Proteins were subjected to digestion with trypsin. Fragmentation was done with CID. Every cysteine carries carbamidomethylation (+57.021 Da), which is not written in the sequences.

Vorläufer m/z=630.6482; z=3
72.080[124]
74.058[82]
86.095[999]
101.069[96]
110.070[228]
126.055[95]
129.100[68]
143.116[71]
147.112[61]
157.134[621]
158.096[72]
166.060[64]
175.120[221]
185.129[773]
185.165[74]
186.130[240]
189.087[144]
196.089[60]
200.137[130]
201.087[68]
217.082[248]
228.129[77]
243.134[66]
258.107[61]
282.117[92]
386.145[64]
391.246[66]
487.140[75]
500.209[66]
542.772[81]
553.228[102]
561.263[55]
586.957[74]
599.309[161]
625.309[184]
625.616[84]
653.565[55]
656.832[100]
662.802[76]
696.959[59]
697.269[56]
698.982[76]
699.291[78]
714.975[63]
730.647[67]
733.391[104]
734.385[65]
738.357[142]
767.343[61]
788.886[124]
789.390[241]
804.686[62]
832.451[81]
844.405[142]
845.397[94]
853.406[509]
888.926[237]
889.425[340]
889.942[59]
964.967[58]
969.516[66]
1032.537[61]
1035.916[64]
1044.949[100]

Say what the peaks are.
y1 (175.120) | y7 (733.391) | y8 (832.451) | y9 (969.516) | y10++ (542.772) | y11++ (599.309) | y12++ (656.832) | y13++ (738.357) | y14++ (788.886) | y15++ (853.406) | y16++ (888.926) | b2 (185.129) | y15-H2O++ (844.405) | a2 (157.134) | int(AE) (201.087) | imm V (72.080) | imm L/I (86.095) | imm H (110.070) | y16++ isotope (889.425)

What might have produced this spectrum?
LAETYDIDHVTTGDALR [confident, 99%]

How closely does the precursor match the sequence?
The computed m/z is 630.6462; the error is therefore +3.2 ppm.

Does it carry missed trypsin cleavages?
No missed sites.